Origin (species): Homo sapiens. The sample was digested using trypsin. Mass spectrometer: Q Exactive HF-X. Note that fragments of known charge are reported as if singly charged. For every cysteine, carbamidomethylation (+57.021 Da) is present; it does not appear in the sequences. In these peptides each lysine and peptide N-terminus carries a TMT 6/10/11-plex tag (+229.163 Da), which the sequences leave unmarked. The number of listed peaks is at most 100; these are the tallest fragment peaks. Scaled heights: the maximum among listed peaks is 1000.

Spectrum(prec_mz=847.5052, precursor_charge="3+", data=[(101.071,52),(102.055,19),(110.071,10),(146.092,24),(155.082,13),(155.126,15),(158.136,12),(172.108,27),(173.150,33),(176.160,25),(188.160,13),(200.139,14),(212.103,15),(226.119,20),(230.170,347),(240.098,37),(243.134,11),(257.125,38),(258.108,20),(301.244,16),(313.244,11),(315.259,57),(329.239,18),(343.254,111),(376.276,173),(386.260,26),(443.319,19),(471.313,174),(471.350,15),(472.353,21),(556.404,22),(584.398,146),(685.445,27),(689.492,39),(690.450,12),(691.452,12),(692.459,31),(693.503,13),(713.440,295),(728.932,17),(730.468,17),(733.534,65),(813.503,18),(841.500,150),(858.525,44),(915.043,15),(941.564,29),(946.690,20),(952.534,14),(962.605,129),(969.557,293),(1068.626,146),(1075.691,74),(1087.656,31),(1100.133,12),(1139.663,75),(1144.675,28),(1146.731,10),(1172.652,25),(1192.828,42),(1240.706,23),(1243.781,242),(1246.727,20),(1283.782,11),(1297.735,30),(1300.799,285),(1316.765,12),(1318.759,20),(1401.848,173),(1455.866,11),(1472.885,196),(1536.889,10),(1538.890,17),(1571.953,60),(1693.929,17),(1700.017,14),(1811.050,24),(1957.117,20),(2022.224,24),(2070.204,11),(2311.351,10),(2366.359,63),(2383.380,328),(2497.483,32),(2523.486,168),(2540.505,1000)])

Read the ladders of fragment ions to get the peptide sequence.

Charge 3+ and m/z 847.5052 put the neutral mass of the precursor at 2539.494 Da.

y series from the C-terminal end, starting value H2O + H+ (19.018):
y1 376.276: +357.258 = K(+229.16)
y2 733.534: +357.258 = K(+229.16)
y4 962.605: +229.071 = a gap (could be D + N, in either order)
y5 1075.691: +113.086 = L/I
y6 1146.731: +71.040 = A
y7 1243.781: +97.050 = P
y8 1300.799: +57.018 = G
y9 1401.848: +101.049 = T
y10 1472.885: +71.037 = A
y11 1571.953: +99.068 = V
y12 1700.017: +128.064 = Q
y14 1957.117: +257.100 = a gap (could be A + W, or C(+57.02) + P, or E + Q, in either order)
y15 2070.204: +113.087 = L/I
From the last y ion to the whole peptide (MH+): 470.30 = a gap (could be L/I + Q, after taking off the terminal +229.16, in either order)

The b series goes from the N-terminus, and its starting value is a proton (1.007):
b1 343.254: +342.247 = L/I with the terminal +229.16
b2 471.313: +128.059 = Q
b3 584.398: +113.085 = L/I
b4 713.440: +129.042 = E
b5 841.500: +128.060 = Q
b6 969.557: +128.057 = Q
b7 1068.626: +99.069 = V
b8 1139.663: +71.037 = A
b9 1240.706: +101.043 = T
b10 1297.735: +57.029 = G
b? 1693.929: +396.194 = a gap of unknown composition
From the last b ion up to MH+ less water: 828.56 = a gap of unknown composition

Between the cleavages of b 1693.929 and y 962.605, by the precursor mass: 115.03 = D
Between the cleavages of b 1693.929 and y 733.534, by the precursor mass: 114.05 = N

Assigned peptide LQLEQQVATGPALDNKK, theoretical mass 2539.494 Da. Caveat: nothing in these steps tells L from I.

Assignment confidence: very strong
Peak labels: [(101.071, "Imm-Q"), (102.055, "Imm-E"), (155.082, "GP internal"), (226.119, "GPA internal"), (230.170, "intact tag"), (240.098, "EQ-H2O internal"), (243.134, "LE internal"), (257.125, "QQ internal"), (258.108, "EQ internal"), (315.259, "a(1)"), (343.254, "b(1)"), (376.276, "y(1)"), (443.319, "a(2)"), (471.313, "b(2)"), (556.404, "a(3)"), (584.398, "b(3)"), (685.445, "a(4)"), (713.440, "b(4)"), (733.534, "y(2)"), (813.503, "a(5)"), (841.500, "b(5)"), (941.564, "a(6)"), (952.534, "b(6)-NH3"), (962.605, "y(4)"), (969.557, "b(6)"), (1068.626, "b(7)"), (1075.691, "y(5)"), (1139.663, "b(8)"), (1146.731, "y(6)"), (1240.706, "b(9)"), (1243.781, "y(7)"), (1283.782, "y(8)-NH3"), (1297.735, "b(10)"), (1300.799, "y(8)"), (1401.848, "y(9)"), (1455.866, "y(10)-NH3"), (1472.885, "y(10)"), (1571.953, "y(11)"), (1693.929, "b(14)"), (1700.017, "y(12)"), (1811.050, "y(13)-NH3"), (1957.117, "y(14)"), (2070.204, "y(15)"), (2540.505, "precursor")]